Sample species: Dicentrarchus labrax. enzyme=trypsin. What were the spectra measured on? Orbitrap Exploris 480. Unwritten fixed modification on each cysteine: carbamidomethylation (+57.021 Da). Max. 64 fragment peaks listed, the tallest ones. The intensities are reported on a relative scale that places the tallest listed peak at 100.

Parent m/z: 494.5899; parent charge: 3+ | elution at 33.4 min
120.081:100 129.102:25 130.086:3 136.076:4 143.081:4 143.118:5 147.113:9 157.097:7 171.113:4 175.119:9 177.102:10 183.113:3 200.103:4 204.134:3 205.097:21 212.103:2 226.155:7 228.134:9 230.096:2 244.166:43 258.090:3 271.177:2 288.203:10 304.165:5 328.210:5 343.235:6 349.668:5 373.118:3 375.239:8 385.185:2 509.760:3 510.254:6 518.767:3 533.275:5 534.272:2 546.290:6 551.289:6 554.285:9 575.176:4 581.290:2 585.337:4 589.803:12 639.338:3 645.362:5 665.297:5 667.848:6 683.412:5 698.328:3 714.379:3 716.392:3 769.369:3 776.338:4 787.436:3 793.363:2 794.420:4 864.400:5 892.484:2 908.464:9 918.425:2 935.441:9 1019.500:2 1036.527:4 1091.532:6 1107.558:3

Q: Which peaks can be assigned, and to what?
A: 147.113 y1 +K, 244.166 y2 +P, 343.235 y3 +V, 794.420 y6 +CYK, 908.464 y7 +N, 1036.527 y8 +Q, 518.767 y8 2+, 1107.558 y9 +A, 554.285 y9 2+, 589.803 y10 2+ +A, 639.338 y11 2+ +V, 667.848 y12 2+ +G, 205.097 b2 +FG, 304.165 b3 +V, 129.102 y1-H2O, 130.086 y1-NH3, 226.155 y2-H2O, 1019.500 y8-NH3, 510.254 y8-NH3 2+, 581.290 y10-NH3 2+, 177.102 a2, 143.081 int. AA, 143.118 int. VA-CO, 157.097 int. GV, 171.113 int. VA, 200.103 int. AQ, 228.134 int. GVA, 385.185 int. AAQN, 120.081 immonium F, 136.076 immonium Y

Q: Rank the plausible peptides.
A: FGVAAQNCYKVPK
Confidence: 0.99
Likely also present: AHGATIM[Oxidation]AAVGDAVGK (3+, m/z 495.59): 204.134 y2, 546.290 y6, 698.328 b7, 716.392 y8, 769.369 b8, 787.436 y9